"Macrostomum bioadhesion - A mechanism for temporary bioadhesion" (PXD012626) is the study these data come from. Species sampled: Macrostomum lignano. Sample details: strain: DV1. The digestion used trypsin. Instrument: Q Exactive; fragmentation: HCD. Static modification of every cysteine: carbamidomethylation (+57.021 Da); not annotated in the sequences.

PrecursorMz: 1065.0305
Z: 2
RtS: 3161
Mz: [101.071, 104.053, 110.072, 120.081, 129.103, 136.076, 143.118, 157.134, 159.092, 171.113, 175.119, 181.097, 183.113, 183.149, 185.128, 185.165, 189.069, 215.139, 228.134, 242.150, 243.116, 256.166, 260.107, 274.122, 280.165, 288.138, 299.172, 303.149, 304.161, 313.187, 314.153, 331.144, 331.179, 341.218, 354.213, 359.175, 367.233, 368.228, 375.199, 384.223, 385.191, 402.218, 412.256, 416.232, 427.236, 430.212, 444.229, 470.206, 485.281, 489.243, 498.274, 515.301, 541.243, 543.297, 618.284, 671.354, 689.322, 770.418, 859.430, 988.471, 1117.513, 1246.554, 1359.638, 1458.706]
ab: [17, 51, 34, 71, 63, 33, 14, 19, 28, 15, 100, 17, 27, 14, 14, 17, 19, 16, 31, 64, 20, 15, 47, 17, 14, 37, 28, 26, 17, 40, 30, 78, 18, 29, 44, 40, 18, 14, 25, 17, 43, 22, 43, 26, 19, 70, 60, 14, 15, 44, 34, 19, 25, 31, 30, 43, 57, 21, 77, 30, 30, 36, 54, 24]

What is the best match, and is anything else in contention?
1. VGMAALQVLEEEGLAENAER, probability 0.99

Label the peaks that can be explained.
ion	m/z
imm. Q	101.071
imm. M	104.053
a2	129.103
GL-CO internal	143.118
AL-CO internal	157.134
GL internal	171.113
y1	175.119
AL internal	185.128
GM internal	189.069
QV internal	228.134
LQ internal	242.150
AAL internal	256.166
GMA internal	260.107
MAA internal	274.122
b3	288.138
y2	304.161
ALQ internal	313.187
GMAA internal	331.144
a4	331.179
LQV internal	341.218
b4	359.175
y3	375.199
AALQ internal	384.223
a5	402.218
ALQV internal	412.256
b5	430.212
y4	489.243
a6	515.301
b6	543.297
y5	618.284
b7	671.354
y6	689.322
b8	770.418
y8	859.430
y9	988.471
y10	1117.513
y11	1246.554
y12	1359.638
y13	1458.706